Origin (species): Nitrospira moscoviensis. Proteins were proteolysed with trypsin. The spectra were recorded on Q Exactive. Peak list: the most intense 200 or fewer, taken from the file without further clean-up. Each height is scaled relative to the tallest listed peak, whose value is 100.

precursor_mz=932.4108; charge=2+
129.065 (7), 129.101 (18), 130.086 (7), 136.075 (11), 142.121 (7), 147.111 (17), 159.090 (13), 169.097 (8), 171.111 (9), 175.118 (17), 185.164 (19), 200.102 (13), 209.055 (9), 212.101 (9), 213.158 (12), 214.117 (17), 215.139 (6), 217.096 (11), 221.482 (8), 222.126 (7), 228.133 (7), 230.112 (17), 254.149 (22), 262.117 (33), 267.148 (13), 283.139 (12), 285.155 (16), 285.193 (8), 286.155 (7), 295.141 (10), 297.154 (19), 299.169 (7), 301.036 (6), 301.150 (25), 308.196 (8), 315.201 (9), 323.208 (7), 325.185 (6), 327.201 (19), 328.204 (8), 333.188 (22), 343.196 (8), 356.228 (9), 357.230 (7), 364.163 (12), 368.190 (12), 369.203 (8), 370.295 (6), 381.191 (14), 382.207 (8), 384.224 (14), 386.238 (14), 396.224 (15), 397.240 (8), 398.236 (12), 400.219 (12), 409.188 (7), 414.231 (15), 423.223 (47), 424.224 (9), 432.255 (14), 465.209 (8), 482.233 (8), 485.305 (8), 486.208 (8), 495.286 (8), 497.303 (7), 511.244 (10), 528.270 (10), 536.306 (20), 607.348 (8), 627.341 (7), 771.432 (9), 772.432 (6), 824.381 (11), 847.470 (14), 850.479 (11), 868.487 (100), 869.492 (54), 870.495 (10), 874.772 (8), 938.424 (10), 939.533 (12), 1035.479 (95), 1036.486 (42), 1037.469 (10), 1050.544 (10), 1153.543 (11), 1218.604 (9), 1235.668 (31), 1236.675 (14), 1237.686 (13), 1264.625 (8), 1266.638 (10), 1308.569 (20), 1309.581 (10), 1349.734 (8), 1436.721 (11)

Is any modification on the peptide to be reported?
Modifications to report: none.

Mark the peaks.
y1 +R	175.118
y3 +TG	333.188
y4 +V	432.255
y8	824.381
y9 +N	938.424
y10 +P	1035.479
y13 +GTD	1308.569
b3 +GGF	262.117
b4 +F	409.188
a4	381.191
imm Y	136.075
y10 isotope	1036.486
y13 isotope	1309.581

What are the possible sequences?
GGFFFGTDPNYGGDVTGR
Confidence: 0.99
Other contenders: none

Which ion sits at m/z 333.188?
m/z 333.188 is identified as y3, representing the last 3 residues (TGR), charge 1+.

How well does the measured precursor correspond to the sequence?
We calculate m/z 932.4185, so the error is -8.2 ppm.

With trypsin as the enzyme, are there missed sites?
None present.

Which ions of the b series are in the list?
b3 and b4.